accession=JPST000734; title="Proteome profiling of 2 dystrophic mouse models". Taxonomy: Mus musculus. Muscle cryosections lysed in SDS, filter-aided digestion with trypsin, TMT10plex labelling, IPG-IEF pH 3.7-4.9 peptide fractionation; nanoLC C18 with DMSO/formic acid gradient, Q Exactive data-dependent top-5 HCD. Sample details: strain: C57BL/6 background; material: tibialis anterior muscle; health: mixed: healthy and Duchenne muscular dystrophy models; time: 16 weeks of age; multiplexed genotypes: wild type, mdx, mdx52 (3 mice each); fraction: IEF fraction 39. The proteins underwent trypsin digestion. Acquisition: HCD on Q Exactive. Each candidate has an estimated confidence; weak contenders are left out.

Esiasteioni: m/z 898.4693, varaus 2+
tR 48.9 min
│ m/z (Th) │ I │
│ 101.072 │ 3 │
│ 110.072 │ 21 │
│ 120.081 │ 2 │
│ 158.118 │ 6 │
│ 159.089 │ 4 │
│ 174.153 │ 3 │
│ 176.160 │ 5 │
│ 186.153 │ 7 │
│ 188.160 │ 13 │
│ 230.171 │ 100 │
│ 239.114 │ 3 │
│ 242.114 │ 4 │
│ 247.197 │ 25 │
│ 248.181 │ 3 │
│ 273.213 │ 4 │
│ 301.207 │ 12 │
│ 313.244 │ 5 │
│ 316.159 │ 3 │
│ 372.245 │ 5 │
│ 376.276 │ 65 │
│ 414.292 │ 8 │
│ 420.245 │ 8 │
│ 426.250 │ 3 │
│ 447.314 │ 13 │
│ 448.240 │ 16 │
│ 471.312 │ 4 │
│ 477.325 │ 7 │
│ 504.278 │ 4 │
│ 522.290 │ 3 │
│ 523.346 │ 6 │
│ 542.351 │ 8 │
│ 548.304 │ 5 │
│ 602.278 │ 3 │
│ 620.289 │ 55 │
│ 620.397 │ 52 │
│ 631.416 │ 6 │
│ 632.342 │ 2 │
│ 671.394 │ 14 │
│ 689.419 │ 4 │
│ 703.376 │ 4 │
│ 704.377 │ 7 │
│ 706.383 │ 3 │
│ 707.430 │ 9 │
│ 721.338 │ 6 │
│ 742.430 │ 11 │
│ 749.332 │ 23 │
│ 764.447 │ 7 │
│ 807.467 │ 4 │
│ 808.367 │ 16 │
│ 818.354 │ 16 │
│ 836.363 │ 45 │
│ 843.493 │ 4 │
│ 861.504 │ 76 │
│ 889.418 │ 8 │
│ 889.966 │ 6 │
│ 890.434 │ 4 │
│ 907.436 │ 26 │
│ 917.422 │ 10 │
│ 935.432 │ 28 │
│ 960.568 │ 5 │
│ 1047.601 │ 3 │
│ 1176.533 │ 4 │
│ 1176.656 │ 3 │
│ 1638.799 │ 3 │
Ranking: {"(tmt)-W(diox)GDESVPGSPFK(tmt)": 0.90}
Chemical formula: C76[13C]8H124N16[15N]2O25; Monoisotopic mass: 1794.9194 Da; Precursor mass error: +2.6 ppm; Source protein: Filamin-C (Flnc, Q8VHX6); Organism: Mus musculus; Precursor neutral mass: 1794.924 Da
Ions assigned: 120.081: immonium F; 230.171: tag ion; 242.114: internal PGS; 376.276: y1; 420.245: a1; 448.240: b1; 523.346: y2; 602.278: b3-H2O; 620.289: b3; 620.397: y3; 689.419: y4-H2O; 707.430: y4; 721.338: a4; 749.332: b4; 764.447: y5; 808.367: a5; 818.354: b5-H2O; 836.363: b5; 843.493: y6-H2O; 861.504: y6; 907.436: a6; 917.422: b6-H2O; 935.432: b6; 960.568: y7; 1047.601: y8; 1176.533: b9; 1176.656: y9